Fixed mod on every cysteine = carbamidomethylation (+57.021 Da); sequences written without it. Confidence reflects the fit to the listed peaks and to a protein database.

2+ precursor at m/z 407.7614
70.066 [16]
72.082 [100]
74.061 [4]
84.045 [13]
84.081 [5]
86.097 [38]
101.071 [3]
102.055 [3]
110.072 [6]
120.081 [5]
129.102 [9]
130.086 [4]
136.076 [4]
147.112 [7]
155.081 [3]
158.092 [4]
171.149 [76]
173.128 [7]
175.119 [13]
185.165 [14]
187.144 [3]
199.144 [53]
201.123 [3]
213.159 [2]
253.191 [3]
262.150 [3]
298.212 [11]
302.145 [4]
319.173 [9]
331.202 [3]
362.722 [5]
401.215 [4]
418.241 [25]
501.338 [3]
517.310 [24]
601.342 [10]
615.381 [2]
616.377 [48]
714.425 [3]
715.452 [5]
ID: VVVVVGSR
P(correct): 99%
PTMs: none | Chemical formula: C36H67N11O10 | Monoisotopic mass: 813.5072 Da | Mass error: +1.2 ppm | Matched intensity: 68% | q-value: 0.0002 | Protein match: Uncharacterized protein (MXAN_3989, Q1D5A4) | Location: 61-68 | Organism: Myxococcus xanthus | Precursor neutral mass: 813.508 Da | Order not shown by the fragments: none
Explained peaks: 175.119 is y(1); 262.150 is y(2); 319.173 is y(3); 418.241 is y(4); 517.310 is y(5); 616.377 is y(6); 715.452 is y(7); 199.144 is b(2); 298.212 is b(3); 158.092 is y(1)-NH3; 302.145 is y(3)-NH3; 401.215 is y(4)-NH3; 171.149 is a(2); 72.082 is imm V

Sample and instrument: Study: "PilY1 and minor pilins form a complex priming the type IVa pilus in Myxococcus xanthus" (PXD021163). The sample under study is from Myxococcus xanthus DK 1622. Digestion of the proteins employed trypsin. The instrument used was Q Exactive.